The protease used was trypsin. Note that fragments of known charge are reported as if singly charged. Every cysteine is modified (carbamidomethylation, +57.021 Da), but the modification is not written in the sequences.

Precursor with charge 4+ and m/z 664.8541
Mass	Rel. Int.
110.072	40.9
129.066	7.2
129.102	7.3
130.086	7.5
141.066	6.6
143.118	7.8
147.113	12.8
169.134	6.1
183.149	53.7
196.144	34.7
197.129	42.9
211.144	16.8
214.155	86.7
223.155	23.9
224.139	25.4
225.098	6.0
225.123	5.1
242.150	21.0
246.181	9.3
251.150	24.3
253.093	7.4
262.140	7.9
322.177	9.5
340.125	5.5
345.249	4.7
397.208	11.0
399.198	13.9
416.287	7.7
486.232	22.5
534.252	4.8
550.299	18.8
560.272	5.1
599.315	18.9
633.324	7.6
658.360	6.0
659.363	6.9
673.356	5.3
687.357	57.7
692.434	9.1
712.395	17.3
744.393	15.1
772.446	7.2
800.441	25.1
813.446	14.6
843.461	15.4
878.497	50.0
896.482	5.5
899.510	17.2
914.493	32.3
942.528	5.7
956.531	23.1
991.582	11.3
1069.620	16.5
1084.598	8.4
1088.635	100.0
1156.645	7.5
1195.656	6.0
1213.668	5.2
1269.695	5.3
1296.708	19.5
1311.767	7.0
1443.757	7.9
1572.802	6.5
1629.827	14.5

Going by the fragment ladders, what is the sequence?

The precursor at m/z 664.8541, charge 4+, has a neutral mass of 2655.387 Da.

Reading from the C-terminal end, the y series starts at water plus a proton (19.018):
y1 147.113: +128.095 = K
y2 262.140: +115.027 = D
y3 399.198: +137.058 = H
y4 486.232: +87.034 = S
y5 599.315: +113.083 = L/I
y6 712.395: +113.080 = L/I
y7 813.446: +101.051 = T
y8 914.493: +101.047 = T
y10 1084.598: +170.105 = possibly A + V, or G + L/I
Last y ion to MH+: 1571.80 = a gap, not read here

Stepping through the b ions from the N-terminus, beginning from a proton (1.007):
b2 251.150: +250.143 = possibly H + L/I
b? 550.299: +299.149 = possibly L/I + W
b? 687.357: +137.058 = H
b? 800.441: +113.084 = L/I
b? 899.510: +99.069 = V
b? 956.531: +57.021 = G
b? 1069.620: +113.089 = L/I
b? 1156.645: +87.025 = S
b? 1213.668: +57.023 = G
b? 1443.757: +230.089 = possibly E + T, or M + V
b? 1572.802: +129.045 = E
b? 1629.827: +57.025 = G

Between the cleavages of b 1629.827 and y 914.493, by the precursor mass: 113.08 = L/I

Putting the steps together: [250.143 Da][299.149 Da]HLVGLSG[230.089 Da]EGLTTLLSHDK. This is not a full sequence. Each L may be isoleucine.

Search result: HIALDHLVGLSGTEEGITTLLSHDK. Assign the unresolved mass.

HI weighs 250.143, for the gap of 250.143.
ALD weighs 299.148, for the gap of 299.149.
TE weighs 230.090, for the gap of 230.089.
The peptide's calculated mass is 2655.387 Da.

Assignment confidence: confident
Peak annotations:
147.113 → y1
262.140 → y2
399.198 → y3
486.232 → y4
599.315 → y5
712.395 → y6
813.446 → y7
914.493 → y8
1084.598 → y10
251.150 → b2
550.299 → b5
687.357 → b6
800.441 → b7
899.510 → b8
956.531 → b9
1069.620 → b10
1156.645 → b11
1213.668 → b12
1443.757 → b14
1572.802 → b15
1629.827 → b16
129.102 → y1-18
130.086 → y1-17
896.482 → y8-18
1195.656 → b12-18
1296.708 → b13-18
223.155 → a2
659.363 → a6
772.446 → a7
225.098 → internal-SH
253.093 → internal-DH
340.125 → internal-SHD
110.072 → Imm-H